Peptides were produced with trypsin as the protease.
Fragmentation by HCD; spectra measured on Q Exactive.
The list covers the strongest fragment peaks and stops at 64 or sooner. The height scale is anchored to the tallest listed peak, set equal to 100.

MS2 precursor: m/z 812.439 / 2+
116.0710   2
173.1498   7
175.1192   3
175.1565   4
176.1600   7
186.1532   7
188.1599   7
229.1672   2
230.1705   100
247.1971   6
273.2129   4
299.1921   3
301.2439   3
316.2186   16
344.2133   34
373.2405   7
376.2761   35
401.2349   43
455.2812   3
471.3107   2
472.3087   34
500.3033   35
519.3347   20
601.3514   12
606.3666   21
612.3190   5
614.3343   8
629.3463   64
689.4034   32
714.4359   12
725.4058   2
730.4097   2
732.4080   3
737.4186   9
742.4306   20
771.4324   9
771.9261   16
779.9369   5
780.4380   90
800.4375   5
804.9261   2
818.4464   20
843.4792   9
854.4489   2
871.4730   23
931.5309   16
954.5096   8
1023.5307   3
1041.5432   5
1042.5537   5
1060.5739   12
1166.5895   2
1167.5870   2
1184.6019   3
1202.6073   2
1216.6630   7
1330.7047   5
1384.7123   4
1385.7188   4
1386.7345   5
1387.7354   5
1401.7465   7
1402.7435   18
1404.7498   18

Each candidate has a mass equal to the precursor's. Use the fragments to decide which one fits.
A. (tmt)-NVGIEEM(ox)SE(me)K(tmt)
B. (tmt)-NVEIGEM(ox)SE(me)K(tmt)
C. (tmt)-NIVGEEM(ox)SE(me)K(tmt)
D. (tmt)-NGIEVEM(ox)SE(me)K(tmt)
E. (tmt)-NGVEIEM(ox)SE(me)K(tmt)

Answer E: (tmt)-NGVEIEM(ox)SE(me)K(tmt). Compare the matched b and y ions: 7 for A, 6 for B, 7 for C, 8 for D and 10 for E.

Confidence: fairly high
Peak labels:
y(1) +K(tmt): 376.2761
y(2) +E(me): 519.3347
y(3) +S: 606.3666
y(8)^2: 612.3190
b(1) +(tmt)-N: 344.2133
b(2) +G: 401.2349
b(3) +V: 500.3033
b(4) +E: 629.3463
b(5) +I: 742.4306
b(6) +E: 871.4730
y(4)-64: 689.4034
y(5)-64: 818.4464
y(6)-64: 931.5309
y(7)-64: 1060.5739
y(9)-64: 1216.6630
b(5)-17: 725.4058
b(6)-17: 854.4489
b(7)-64: 954.5096
b(8)-64: 1041.5432
b(9)-64: 1184.6019
a(1): 316.2186
a(2): 373.2405
a(3): 472.3087
a(4): 601.3514
a(5): 714.4359
a(6): 843.4792
precursor-64^2: 780.4380
intact tag: 230.1705
b(8)-64+i: 1042.5537